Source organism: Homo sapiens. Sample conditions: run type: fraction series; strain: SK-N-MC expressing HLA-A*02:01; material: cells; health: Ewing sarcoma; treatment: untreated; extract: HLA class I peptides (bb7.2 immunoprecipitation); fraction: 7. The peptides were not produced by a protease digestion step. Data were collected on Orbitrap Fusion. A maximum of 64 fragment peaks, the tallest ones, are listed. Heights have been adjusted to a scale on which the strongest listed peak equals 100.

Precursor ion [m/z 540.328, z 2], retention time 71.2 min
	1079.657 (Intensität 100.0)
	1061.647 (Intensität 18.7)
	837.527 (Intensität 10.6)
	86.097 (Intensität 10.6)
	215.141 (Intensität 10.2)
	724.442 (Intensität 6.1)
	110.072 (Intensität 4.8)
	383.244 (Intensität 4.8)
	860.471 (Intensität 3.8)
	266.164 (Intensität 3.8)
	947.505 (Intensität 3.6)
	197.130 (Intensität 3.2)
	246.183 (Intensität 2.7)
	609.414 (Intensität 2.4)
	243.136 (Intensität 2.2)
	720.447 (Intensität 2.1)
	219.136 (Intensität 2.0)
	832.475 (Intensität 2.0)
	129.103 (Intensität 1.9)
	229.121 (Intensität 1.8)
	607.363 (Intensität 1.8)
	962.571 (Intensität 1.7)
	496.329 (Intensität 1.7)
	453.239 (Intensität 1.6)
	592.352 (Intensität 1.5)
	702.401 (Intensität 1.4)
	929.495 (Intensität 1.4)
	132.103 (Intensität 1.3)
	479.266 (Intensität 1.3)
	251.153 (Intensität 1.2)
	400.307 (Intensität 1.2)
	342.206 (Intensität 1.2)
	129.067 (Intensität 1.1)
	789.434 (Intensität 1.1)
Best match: EILDLIHKV [high, 99%]
PTMs: none | Elemental formula: C50H86N12O14 | Calculated mass: 1078.6386 Da | Explained intensity: 75% | Backbone bonds with an ion: 7 of 8 | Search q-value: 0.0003 | Protein match: TATA-binding protein-associated factor 172 (BTAF1, O14981) | Position in protein: 578-586 | Species: Homo sapiens | Neutral mass: 1078.641 Da
Ion assignments: 86.097 = immonium L/I | 110.072 = immonium H | 215.141 = a_2 | 243.136 = b_2 | 246.183 = y_2 | 342.206 = internal ILD | 383.244 = y_3 | 453.239 = b_4-H2O | 479.266 = internal DLIH | 496.329 = y_4 | 609.414 = y_5 | 724.442 = y_6 | 837.527 = y_7 | 962.571 = b_8 | 1079.657 = precursor